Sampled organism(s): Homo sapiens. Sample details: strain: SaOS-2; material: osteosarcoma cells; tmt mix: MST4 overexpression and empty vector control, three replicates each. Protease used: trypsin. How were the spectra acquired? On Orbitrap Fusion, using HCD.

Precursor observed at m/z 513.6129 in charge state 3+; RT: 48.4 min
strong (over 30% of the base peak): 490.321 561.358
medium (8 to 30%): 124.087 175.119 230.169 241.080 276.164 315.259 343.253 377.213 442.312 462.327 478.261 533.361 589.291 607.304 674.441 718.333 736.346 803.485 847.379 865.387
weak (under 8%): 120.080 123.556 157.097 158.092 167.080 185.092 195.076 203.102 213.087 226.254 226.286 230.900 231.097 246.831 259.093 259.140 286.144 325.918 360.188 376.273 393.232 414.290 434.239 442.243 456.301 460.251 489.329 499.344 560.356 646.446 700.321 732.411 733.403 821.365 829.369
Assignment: [+229.1629]-LFAIEEETTTR - 99%
Calculated mass: 1537.8191 Da | Error: -1.4 ppm | Bond coverage: 10 of 10 | Protein match: Serine/threonine-protein kinase TBK1 (TBK1, Q9UHD2) | Organism: Homo sapiens | Precursor neutral mass: 1537.817 Da | Stretches of unproven order: none
Assignments: {"b3": 561.36, "b2": 490.32, "b1": 343.25, "y6": 736.35, "b4": 674.44, "y4": 478.26, "y5": 607.30, "y1": 175.12, "tag ion": 230.17, "y3": 377.21, "a3": 533.36, "y7": 865.39, "internal EE-18": 241.08, "y2": 276.16, "a1": 315.26, "y7-18": 847.38, "b5": 803.49, "a2": 462.33, "y5-18": 589.29, "y6-18": 718.33, "y2-17": 259.14, "internal ET": 231.10, "y4-18": 460.25, "internal ET-18": 213.09, "a4": 646.45, "y1-17": 158.09, "y3-17": 360.19, "internal TT-18": 185.09, "internal EE": 259.09, "imm(F)": 120.08, "internal TT": 203.10}